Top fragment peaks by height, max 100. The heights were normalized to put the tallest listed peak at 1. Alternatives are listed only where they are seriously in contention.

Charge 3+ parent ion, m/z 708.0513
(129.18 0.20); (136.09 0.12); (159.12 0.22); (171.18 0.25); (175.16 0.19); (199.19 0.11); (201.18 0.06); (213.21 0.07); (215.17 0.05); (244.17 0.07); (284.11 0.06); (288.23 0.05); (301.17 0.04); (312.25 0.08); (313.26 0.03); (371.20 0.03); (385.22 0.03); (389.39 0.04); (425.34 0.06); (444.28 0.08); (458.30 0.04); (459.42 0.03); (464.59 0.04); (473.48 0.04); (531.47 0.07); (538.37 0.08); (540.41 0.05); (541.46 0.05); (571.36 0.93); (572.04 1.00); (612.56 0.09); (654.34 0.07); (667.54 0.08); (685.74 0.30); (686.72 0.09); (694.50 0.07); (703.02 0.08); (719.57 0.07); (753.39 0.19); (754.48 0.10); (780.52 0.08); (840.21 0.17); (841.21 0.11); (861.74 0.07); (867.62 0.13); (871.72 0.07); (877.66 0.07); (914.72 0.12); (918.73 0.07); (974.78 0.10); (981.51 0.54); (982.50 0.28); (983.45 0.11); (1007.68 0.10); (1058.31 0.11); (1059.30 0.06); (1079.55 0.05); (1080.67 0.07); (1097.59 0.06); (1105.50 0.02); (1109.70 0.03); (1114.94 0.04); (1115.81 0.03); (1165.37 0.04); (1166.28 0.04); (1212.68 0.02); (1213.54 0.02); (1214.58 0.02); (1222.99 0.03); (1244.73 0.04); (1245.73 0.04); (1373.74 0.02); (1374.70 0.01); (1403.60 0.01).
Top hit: SAERPPDLDWRDLLGLLR
Confidence: near certain
Chemical formula: C94H152N28O28
Mass error: -0.5 ppm
Matched intensity: 35%
Cleavages seen: 6 of 17
Precursor neutral mass: 2121.132 Da
Order not shown by the fragments: S1-R4, P5-D7, L8-D9, W10-L14
Explained peaks: [(175.16, "y1"), (201.18, "y3++"), (444.28, "b4"), (458.30, "y4"), (571.36, "y5 or y9++"), (612.56, "y15+++ or b16+++"), (667.54, "y6-NH3"), (685.74, "y11++"), (753.39, "b7"), (754.48, "b7 M+1"), (840.21, "y14++"), (974.78, "b17++"), (981.51, "b9")]

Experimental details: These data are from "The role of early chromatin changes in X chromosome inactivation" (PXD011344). The sample analysed here came from Mus musculus. Recorded for this sample: strain: TX1072 female embryonic stem cell line or derived clone; material: embryonic stem cell nuclear extract; extract: anti-FLAG immunoprecipitation, on-bead digest. The proteins had been digested by trypsin. Mass spectrometer Orbitrap Fusion, fragmentation HCD. MS2 resolution: low (0.5 m/z tolerance).